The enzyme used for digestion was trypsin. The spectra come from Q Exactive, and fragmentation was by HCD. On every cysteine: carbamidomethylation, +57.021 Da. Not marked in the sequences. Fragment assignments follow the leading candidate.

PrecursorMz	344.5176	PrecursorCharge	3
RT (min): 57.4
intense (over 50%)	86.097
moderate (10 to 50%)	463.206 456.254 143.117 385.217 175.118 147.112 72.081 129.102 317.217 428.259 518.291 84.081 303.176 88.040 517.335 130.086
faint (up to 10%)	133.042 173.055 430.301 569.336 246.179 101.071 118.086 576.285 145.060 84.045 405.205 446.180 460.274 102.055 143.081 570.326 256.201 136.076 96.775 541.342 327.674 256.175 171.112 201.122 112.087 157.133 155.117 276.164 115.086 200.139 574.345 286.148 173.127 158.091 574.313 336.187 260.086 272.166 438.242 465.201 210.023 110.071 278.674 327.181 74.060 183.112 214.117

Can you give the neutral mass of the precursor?
1030.531 Da; that is (m/z − 1.00728) times 3.

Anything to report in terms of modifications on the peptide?
No reportable modification.

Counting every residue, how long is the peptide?
Residues: 8.

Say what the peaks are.
y1 +R (175.118) | y2 +Q (303.176) | y3 +C (463.206) | y4 +L (576.285) | b2 +RV (256.175) | b3 +E (385.217) | b4 +A (456.254) | b5 +L (569.336) | y1-NH3 (158.091) | y2-NH3 (286.148) | y3-NH3 (446.180) | b4-H2O (438.242) | b5-H2O 2+ (276.164) | a4 (428.259) | a5 (541.342) | imm V (72.081) | imm E-H2O (84.045) | imm L/I (86.097) | imm Q (101.071) | imm E (102.055) | imm R-NH3 (112.087) | imm C(cam) (133.042)

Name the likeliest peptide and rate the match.
RVEALCQR
Match confidence: 99%
Probable second peptide in the scan: DGSIAVK (2+, m/z 345.19): y1 (147.112) | b2 (173.055) | y2 (246.179) | b3 (260.086) | y3 (317.217) | y4 (430.301) | y5 (517.335)